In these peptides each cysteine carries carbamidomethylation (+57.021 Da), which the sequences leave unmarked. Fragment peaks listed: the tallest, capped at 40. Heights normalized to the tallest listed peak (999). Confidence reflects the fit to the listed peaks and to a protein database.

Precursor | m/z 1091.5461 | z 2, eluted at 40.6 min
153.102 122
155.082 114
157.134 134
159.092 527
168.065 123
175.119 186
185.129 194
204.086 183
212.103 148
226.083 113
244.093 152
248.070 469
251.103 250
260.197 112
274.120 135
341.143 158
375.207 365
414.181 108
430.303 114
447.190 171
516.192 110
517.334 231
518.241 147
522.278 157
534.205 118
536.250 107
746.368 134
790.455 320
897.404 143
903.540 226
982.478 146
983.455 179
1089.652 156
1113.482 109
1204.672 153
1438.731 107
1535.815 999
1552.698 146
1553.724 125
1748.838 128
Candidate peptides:
1) AISCSQPSFDSVICISGILK - 99%
PTMs: only the fixed ones
Formula: C94H156N24O31S2
Precursor mass error: -1.5 ppm
Matched intensity: 39%
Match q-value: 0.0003
Protein: EGF-like domain-containing protein (M514_06328, A0A085N625)
Position in protein: 231-250
Protein's organism: Trichuris suis
Neutral mass: 2181.078 Da
Residues the ladder does not order: A1-I2, S3-Q6, P7-F9, S11-V12, G17-I18, L19-K20
Peak identities:
m/z 1535.815: y14
m/z 790.455: y7
m/z 517.334: y5
m/z 903.540: y8
m/z 185.129: b2
m/z 447.190: internal PSFD
m/z 1089.652: y10
m/z 1204.672: y11
m/z 1552.698: b14
m/z 157.134: a2
m/z 430.303: y4
m/z 260.197: y2
m/z 414.181: b4-H2O

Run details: Sample species: Trichuris suis. Digestion protease: trypsin. Tandem mass spectra were obtained on Q Exactive.